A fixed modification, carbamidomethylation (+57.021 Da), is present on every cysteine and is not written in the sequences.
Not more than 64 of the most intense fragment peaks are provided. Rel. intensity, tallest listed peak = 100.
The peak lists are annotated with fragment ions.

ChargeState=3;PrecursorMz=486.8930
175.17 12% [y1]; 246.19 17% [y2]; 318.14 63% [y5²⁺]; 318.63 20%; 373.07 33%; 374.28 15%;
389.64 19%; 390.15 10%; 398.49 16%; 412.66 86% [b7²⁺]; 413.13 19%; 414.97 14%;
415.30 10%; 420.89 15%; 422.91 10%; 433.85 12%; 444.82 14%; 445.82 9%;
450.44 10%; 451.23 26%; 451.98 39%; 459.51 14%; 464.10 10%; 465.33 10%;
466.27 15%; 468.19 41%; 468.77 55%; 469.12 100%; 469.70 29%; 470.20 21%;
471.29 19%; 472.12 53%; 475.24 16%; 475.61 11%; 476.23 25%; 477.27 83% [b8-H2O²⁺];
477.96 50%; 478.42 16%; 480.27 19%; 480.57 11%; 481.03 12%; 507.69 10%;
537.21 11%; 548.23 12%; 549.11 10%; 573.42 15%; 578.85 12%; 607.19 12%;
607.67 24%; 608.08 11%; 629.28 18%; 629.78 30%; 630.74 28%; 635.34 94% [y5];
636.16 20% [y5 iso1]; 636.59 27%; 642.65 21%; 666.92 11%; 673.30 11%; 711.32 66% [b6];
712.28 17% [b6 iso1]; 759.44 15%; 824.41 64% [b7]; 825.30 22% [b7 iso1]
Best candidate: HDDVDEIFNQAR
Conf.: probable, 90%
Bonds covered: 4 of 11

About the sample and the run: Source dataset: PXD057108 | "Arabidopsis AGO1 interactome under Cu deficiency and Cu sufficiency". organism=Arabidopsis thaliana. Experimental condition: strain: Col-0; material: seedlings; time: 12 days growth; extract: Strep-Tactin affinity purification of TST-AGO1 complexes. Proteins were digested with trypsin. Fragmentation by CID; spectra measured on Orbitrap Fusion. Fragment m/z values are accurate only to about 0.5.